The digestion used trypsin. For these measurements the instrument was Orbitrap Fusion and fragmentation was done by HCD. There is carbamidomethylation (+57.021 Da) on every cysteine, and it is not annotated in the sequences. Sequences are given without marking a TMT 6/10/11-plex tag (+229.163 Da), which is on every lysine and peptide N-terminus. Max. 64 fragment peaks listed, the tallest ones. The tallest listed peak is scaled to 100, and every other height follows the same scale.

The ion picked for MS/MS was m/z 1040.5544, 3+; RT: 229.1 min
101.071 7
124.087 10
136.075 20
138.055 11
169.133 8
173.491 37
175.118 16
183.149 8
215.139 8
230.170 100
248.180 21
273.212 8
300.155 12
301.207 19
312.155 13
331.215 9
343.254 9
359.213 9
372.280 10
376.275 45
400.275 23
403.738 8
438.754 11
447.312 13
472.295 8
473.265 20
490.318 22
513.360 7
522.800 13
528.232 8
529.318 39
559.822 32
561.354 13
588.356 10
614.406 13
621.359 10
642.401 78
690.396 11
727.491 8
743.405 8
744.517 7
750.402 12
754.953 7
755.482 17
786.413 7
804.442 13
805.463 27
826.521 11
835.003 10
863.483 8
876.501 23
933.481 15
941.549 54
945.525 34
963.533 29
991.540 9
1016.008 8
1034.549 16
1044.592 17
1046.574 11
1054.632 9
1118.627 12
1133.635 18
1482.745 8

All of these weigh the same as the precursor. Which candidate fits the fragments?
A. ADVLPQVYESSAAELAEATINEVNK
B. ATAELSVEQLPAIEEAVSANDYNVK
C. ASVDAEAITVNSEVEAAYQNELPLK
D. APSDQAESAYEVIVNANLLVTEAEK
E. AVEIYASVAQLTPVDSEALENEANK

Best fit: E
Tally of matched b and y ions: 3 for A, 2 for B, 2 for C, 2 for D and 15 for E.

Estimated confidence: 0.99
Explained peaks: 376.275 [y1]; 490.318 [y2]; 561.354 [y3]; 690.396 [y4]; 804.442 [y5]; 933.481 [y6]; 1046.574 [y7]; 301.207 [b1]; 400.275 [b2]; 529.318 [b3]; 642.401 [b4]; 805.463 [b5]; 876.501 [b6]; 963.533 [b7]; 1133.635 [b9]; 945.525 [b7-18]; 1044.592 [b8-18]; 273.212 [a1]; 372.280 [a2]; 614.406 [a4]; 1034.549 [p-18(3+)]; 215.139 [int LT]; 312.155 [int PVD]; 528.232 [int PVDSE]; 101.071 [imm Q]; 136.075 [imm Y]; 230.170 [cleaved tag]